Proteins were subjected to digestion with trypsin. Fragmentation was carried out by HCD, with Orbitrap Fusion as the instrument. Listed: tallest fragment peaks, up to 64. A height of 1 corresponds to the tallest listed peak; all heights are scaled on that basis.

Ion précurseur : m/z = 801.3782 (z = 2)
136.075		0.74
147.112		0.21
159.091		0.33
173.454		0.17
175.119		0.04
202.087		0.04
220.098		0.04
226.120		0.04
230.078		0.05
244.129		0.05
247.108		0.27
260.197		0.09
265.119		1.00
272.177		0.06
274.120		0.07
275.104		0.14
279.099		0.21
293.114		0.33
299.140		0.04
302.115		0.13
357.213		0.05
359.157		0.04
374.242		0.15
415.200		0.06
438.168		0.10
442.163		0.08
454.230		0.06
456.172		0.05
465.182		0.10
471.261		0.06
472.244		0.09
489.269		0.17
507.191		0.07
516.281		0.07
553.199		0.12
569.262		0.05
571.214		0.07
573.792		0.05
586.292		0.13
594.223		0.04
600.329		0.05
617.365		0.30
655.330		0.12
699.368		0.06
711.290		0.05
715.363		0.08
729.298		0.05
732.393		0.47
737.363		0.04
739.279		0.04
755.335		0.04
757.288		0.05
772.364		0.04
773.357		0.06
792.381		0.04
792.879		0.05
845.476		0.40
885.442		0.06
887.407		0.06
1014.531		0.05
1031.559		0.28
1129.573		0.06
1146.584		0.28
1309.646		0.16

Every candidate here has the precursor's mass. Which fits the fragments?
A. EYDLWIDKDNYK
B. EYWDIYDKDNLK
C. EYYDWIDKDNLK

The peptide is EYYDWIDKDNLK (C). Matched b and y ions: 4 for A, 10 for B and 15 for C.

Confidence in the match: very high, 99%
Matched peaks: 136.075 [immonium Y], 147.112 [y1], 159.091 [immonium W], 230.078 [int DN], 244.129 [int DK], 260.197 [y2], 265.119 [a2], 274.120 [int DW-CO], 275.104 [b2-H2O], 279.099 [int YD], 293.114 [b2], 302.115 [int DW], 357.213 [y3-NH3], 359.157 [int DKD], 374.242 [y3], 415.200 [int DWI], 438.168 [b3-H2O], 442.163 [int YYD], 465.182 [int YDW], 471.261 [y4-H2O], 472.244 [y4-NH3], 489.269 [y4], 516.281 [y8++], 553.199 [b4-H2O], 573.792 [y9++], 617.365 [y5], 655.330 [y10++], 715.363 [y6-NH3], 732.393 [y6], 739.279 [b5-H2O], 757.288 [b5], 792.381 [prec-H2O++], 792.879 [prec-H2O++ isotope], 845.476 [y7], 1014.531 [y8-NH3], 1031.559 [y8], 1146.584 [y9], 1309.646 [y10]